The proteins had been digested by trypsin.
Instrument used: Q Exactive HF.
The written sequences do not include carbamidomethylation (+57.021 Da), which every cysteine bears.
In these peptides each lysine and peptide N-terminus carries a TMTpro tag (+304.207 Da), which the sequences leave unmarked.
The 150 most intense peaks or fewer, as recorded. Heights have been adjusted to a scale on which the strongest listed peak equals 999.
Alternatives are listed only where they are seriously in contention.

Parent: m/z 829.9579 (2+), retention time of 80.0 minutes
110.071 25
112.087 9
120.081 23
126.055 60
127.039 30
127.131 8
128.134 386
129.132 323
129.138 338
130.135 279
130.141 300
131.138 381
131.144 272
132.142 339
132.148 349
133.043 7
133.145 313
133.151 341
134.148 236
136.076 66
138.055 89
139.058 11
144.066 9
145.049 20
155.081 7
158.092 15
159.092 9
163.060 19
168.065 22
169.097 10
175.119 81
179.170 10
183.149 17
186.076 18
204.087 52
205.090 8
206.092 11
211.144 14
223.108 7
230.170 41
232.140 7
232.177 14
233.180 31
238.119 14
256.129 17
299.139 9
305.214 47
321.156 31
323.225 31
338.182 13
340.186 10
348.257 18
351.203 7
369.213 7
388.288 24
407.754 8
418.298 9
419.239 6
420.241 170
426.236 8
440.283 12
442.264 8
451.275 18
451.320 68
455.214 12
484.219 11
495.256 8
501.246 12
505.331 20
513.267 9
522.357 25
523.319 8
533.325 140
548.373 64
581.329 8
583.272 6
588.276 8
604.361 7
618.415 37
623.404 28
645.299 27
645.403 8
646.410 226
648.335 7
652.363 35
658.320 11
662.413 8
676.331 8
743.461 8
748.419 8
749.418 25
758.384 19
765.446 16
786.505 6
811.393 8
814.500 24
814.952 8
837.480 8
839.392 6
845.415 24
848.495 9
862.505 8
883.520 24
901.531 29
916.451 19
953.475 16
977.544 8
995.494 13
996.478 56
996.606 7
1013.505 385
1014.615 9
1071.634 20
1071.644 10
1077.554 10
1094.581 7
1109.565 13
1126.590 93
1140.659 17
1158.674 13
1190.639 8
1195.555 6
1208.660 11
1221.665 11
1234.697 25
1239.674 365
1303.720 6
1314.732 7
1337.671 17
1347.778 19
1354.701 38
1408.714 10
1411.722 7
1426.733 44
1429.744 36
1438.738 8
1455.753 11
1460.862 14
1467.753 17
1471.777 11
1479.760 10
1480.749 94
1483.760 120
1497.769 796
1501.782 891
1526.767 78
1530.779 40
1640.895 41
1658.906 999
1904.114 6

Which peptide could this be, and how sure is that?
DLLPASLGSYYR [near certain]

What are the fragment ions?
y1+ +R = 175.119 | y2+ +Y = 338.182 | y3+ +Y = 501.246 | y4+ +S = 588.276 | y5+ +G = 645.299 | y6+ +L = 758.384 | y7+ +S = 845.415 | y8+ +A = 916.451 | y9+ +P = 1013.505 | y10+ +L = 1126.590 | y11+ +L = 1239.674 | b1+ +D = 420.241 | b2+ +L = 533.325 | b3+ +L = 646.410 | b4+ +P = 743.461 | b5+ +A = 814.500 | b6+ +S = 901.531 | b7+ +L = 1014.615 | b8+ +G = 1071.634 | b9+ +S = 1158.674 | y1-NH3+ = 158.092 | y2-NH3+ = 321.156 | y3-NH3+ = 484.219 | y9-H2O+ = 995.494 | y9-NH3+ = 996.478 | y10-NH3+ = 1109.565 | y11-H2O+ = 1221.665 | b6-H2O+ = 883.520 | b7-H2O+ = 996.606 | b9-H2O+ = 1140.659 | b10-H2O+ = 1303.720 | a2+ = 505.331 | a3+ = 618.415 | a5+ = 786.505 | precursor+ = 1658.906 | int(PAS-H2O) = 238.119 | int(PAS) = 256.129 | int(LPAS) = 369.213 | int(PASLG) = 426.236 | int(PASLGS) = 513.267 | imm. R-NH3 = 112.087 | imm. Y = 136.076 | cleaved tag = 305.214 | reporter ion = 127.131 | reporter ion = 128.134 | reporter ion = 129.132 | reporter ion = 129.138 | reporter ion = 130.135 | reporter ion = 130.141 | reporter ion = 131.138 | reporter ion = 131.144 | reporter ion = 132.142 | reporter ion = 132.148 | reporter ion = 133.145 | reporter ion = 133.151 | reporter ion = 134.148

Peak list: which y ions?
y1, y2, y3, y4, y5, y6, y7, y8, y9, y10 and y11.

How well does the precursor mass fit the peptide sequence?
Calculated m/z 829.9573 implies an error of +0.7 ppm.